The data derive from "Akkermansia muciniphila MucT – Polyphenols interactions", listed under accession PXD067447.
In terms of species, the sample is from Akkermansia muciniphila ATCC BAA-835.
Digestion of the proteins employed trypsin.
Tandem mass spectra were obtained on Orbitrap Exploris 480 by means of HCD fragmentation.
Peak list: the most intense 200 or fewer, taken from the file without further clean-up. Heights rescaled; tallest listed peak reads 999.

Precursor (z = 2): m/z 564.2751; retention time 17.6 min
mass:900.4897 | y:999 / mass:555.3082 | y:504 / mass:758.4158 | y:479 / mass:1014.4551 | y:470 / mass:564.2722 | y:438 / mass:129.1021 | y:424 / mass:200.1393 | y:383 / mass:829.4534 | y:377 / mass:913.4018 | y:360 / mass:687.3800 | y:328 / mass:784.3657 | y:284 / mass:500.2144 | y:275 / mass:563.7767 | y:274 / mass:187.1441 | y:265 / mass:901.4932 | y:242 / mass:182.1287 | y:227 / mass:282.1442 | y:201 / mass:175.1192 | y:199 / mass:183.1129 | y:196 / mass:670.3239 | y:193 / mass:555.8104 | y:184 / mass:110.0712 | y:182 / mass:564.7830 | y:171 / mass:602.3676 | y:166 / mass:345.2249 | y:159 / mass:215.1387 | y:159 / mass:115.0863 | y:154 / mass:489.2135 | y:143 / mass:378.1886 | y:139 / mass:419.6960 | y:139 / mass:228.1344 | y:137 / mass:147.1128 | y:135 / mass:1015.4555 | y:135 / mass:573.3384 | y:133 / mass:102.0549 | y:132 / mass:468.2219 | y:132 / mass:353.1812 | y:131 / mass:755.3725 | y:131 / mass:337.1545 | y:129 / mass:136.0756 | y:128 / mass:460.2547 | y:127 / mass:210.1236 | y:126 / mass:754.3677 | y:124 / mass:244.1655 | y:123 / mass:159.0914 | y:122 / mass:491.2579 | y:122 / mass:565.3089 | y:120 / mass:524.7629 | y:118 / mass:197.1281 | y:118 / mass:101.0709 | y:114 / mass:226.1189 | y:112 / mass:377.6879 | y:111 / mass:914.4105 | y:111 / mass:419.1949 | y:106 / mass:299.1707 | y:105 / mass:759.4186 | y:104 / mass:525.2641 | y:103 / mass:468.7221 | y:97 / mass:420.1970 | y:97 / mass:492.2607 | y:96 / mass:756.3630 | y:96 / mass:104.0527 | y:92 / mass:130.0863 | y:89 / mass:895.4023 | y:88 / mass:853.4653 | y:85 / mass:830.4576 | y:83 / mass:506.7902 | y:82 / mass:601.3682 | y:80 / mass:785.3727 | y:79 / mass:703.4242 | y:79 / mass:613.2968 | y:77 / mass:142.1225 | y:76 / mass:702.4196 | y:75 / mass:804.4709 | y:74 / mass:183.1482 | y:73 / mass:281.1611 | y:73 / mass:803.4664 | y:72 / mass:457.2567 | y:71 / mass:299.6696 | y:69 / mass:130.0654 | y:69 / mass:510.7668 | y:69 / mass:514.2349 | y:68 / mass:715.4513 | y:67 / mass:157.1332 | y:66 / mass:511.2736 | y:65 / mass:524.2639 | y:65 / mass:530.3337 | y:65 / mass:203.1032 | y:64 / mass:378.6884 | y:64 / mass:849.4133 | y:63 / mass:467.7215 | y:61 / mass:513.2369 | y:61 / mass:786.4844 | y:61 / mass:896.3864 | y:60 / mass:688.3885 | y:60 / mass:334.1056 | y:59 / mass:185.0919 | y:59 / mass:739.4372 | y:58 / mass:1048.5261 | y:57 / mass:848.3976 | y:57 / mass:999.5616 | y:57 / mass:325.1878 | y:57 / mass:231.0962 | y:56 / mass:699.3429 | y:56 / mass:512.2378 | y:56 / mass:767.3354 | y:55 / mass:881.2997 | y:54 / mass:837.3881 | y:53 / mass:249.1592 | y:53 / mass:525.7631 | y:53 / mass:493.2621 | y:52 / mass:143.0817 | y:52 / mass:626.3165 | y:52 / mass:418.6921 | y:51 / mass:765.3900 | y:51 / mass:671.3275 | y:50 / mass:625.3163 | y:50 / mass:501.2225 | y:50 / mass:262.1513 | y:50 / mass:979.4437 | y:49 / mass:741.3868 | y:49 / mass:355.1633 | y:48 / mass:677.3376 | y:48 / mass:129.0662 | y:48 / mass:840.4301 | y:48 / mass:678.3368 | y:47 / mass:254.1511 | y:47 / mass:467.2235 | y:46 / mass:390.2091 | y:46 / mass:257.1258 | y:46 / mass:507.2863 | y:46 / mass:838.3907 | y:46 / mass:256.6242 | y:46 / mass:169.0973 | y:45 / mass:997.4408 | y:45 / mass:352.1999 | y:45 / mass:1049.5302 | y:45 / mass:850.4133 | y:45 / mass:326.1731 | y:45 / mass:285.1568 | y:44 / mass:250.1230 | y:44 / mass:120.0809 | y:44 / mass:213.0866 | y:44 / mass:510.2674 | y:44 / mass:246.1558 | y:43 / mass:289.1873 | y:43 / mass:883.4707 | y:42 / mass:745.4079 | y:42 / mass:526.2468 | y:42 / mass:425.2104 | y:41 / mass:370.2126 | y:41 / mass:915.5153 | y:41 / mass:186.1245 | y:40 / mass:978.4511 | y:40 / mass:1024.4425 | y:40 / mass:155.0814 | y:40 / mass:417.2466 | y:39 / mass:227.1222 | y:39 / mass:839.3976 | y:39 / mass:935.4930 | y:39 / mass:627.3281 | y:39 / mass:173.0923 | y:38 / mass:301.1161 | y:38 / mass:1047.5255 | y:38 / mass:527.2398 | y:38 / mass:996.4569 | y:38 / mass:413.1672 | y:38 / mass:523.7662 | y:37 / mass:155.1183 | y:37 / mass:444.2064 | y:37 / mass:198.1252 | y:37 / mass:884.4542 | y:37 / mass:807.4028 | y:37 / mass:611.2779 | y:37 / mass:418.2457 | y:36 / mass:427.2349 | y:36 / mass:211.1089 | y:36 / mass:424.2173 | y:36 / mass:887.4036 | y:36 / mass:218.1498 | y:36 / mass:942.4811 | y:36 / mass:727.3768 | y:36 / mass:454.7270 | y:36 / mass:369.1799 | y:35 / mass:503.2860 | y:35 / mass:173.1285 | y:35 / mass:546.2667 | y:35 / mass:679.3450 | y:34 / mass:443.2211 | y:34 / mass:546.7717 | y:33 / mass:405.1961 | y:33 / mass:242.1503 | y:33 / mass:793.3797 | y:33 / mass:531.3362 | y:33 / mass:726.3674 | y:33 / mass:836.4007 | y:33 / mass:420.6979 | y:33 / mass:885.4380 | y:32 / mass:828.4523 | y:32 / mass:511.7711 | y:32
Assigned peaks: y1 +K at 147.1128 | y2 +C at 250.1230 | y3 +S at 337.1545 | y4 +Y at 500.2144 | y5 +I at 613.2968 | y6 +G at 670.3239 | y7 +N at 784.3657 | y8 +E at 913.4018 | y9 +T at 1014.4551 | b2 +IT at 215.1387 | y1-H2O at 129.1021 | y1-NH3 at 130.0863 | y7-NH3 at 767.3354 | y8-H2O at 895.4023 | y8-NH3 at 896.3864 | y9-H2O at 996.4569 | y9-NH3 at 997.4408 | b2-H2O at 197.1281 | b3-H2O at 326.1731 | a2 at 187.1441 | p++ at 564.2722 | internal-NGI at 285.1568 | internal-ENG at 301.1161 | imm(E) at 102.0549 | imm(Y) at 136.0756 | y4 isotope at 501.2225 | y6 isotope at 671.3275 | y7 isotope at 785.3727 | y8 isotope at 914.4105 | y9 isotope at 1015.4555
Likeliest peptide: ITENGIYSCK
Reliability: 0.99
Elemental formula: C48H78N12O17S
Calculated mass: 1126.5329 Da
Error: +2.5 ppm
Share of listed intensity explained: 24%
Bond coverage: 9 of 9
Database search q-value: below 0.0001
Protein match: Pyrophosphate--fructose 6-phosphate 1-phosphotransferase (pfp, B2UM45)
Residues: 337-346
Neutral mass: 1126.536 Da
Probably co-isolated: QVAAANLDVAR/2 at m/z 564.31, with y1 at 175.1192 | b2 at 228.1344 | y2 at 246.1558 | b3 at 299.1707 | y3 at 345.2249 | y4 at 460.2547 | y5 at 573.3384 | y6 at 687.3800 | y7 at 758.4158 | y8 at 829.4534 | y9 at 900.4897 | y10 at 999.5616